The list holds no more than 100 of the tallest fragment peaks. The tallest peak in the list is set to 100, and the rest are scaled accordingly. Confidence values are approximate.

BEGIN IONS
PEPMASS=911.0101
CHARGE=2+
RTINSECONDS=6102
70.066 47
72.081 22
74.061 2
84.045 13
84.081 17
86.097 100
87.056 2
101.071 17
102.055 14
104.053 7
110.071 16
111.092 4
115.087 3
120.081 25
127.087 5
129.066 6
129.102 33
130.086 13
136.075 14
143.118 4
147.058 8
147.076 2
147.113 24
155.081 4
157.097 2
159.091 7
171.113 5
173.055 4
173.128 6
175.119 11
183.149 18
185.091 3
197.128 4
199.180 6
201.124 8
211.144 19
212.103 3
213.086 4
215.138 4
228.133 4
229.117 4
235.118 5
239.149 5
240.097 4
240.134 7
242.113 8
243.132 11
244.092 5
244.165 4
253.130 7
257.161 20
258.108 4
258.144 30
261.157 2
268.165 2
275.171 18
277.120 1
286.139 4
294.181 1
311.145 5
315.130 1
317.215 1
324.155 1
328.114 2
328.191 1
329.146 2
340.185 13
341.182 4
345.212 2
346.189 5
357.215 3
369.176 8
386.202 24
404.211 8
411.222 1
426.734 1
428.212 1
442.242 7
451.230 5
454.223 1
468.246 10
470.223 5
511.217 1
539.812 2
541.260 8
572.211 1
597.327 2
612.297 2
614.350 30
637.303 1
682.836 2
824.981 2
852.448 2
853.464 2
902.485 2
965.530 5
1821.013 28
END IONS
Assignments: 147.113 is y(1)+ | 275.171 is y(2)+ | 404.211 is y(3)+ | 614.350 is y(5)+ | 824.981 is y(14)++ | 173.055 is b(1)+ | 286.139 is b(2)+ | 442.242 is b(3)+ | 852.448 is b(7)+ | 426.734 is b(7)++ | 965.530 is b(8)+ | 539.812 is b(9)++ | 129.102 is y(1)-H2O+ | 130.086 is y(1)-NH3+ | 257.161 is y(2)-H2O+ | 386.202 is y(3)-H2O+ | 597.327 is y(5)-NH3+ | 258.144 is a(2)+ | 902.485 is precursor-NH3++ | 1821.013 is precursor+ | 340.185 is int(LEP) | 411.222 is int(PALE) | 468.246 is int(PIEQ) | 70.066 is imm(P) | 84.045 is imm(E-H2O) | 84.081 is imm(K-NH3) | 86.097 is imm(L/I) | 101.071 is imm(Q) | 102.055 is imm(E)
Likeliest peptide: (+43.01)-EIRPALELLEPIEQK
Est. probability: 0.90
Lower-ranked matches: none
Elemental formula: C81H137N21O26
Monoisotopic mass: 1820.0044 Da
Mass error: +0.7 ppm
Share of listed intensity explained: 58%
Species: Homo sapiens
Order taken from the database: P4-E7, P11-I12

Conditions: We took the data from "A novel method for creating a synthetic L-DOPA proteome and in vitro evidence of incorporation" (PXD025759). Taxonomy: Homo sapiens. Recorded for this sample: strain: SH-SY5Y; material: cell lysate tryptic digest (pooled, untreated cells); treatment: none (unconverted control digest); dose: none. The enzyme used for digestion was trypsin. Analysis was carried out on Q Exactive.